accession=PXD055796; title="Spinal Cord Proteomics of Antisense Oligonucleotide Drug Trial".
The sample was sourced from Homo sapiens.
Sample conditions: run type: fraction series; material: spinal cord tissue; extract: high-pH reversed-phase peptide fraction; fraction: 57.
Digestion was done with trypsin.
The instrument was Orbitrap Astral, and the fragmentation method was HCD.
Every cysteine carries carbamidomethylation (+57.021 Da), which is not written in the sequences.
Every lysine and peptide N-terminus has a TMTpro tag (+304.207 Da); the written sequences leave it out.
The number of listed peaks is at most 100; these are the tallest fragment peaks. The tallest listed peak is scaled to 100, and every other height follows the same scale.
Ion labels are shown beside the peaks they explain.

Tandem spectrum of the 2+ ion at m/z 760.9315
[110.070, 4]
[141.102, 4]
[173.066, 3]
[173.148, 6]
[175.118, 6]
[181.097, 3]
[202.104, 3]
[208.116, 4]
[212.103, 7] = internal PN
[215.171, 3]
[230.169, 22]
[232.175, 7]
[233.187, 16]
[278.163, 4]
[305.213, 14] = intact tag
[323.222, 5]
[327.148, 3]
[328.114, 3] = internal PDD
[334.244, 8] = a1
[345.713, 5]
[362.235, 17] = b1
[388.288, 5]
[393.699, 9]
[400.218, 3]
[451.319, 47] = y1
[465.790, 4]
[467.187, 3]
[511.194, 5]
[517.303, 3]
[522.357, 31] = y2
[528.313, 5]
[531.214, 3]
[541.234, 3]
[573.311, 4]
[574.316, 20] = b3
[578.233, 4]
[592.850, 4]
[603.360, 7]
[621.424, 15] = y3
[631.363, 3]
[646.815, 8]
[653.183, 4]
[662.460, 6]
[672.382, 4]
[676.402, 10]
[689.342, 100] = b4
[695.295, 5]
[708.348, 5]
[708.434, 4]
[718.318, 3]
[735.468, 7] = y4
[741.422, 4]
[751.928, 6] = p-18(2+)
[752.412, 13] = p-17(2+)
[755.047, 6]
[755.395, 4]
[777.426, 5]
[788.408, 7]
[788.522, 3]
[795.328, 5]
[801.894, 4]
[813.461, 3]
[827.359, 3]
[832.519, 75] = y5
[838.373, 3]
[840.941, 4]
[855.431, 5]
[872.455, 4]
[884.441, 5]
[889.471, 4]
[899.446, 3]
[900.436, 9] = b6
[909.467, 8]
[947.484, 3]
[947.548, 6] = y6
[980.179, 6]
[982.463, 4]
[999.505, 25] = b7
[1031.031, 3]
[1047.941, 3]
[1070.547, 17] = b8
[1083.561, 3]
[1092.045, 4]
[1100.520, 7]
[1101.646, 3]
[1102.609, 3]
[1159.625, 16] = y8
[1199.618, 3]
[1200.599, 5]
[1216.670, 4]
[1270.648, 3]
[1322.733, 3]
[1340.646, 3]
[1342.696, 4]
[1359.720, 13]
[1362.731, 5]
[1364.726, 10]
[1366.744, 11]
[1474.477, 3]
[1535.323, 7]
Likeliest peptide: GPDDPNVAK - 0.99
Modified residues: only the fixed ones
Formula: C54[13C]14H111N13[15N]4O21
Calculated monoisotopic mass: 1519.8492 Da
Mass error: -0.5 ppm
Intensity explained: 52%
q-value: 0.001
Observed mass: 1519.848 Da
Specificity: one end was not made by the enzyme
Stretches of unproven order: P2-D3